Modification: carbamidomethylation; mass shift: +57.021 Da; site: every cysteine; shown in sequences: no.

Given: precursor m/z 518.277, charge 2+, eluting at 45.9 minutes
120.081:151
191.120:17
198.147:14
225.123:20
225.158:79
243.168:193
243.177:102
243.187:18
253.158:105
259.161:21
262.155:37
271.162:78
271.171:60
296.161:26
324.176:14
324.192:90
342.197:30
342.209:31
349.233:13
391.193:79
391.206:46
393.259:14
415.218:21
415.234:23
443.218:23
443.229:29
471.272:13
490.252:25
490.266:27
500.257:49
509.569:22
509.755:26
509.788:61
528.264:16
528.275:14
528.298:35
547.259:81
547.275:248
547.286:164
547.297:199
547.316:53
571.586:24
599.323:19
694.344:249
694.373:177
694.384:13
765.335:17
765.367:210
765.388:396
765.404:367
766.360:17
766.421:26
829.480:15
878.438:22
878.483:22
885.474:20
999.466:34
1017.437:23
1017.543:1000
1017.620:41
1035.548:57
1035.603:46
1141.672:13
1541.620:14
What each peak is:
262.16,y2
391.19,y3
490.27,y4
547.29,y5
694.34,y6
765.39,y7
878.48,y8
271.16,b2
342.20,b3
253.16,b2-H2O
324.19,b3-H2O
528.28,b5-H2O
243.17,a2
509.76,p-NH3++
1035.55,p
120.08,immonium F
Proposed sequence: [Dimethyl]-ELAFGVESR [highly likely, 90%]
Mods: dimethylation on the N-terminus
Intensity explained: 33%
Cleavages seen: 7 of 8

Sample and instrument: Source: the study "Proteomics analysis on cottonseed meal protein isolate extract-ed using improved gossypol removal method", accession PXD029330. The material is from Gossypium hirsutum. Recorded for this sample: material: cottonseed meal protein isolate; treatment: gossypol removal (phosphoric acid in ethanol). Digestion of the proteins employed trypsin. For these measurements the instrument was TripleTOF 6600.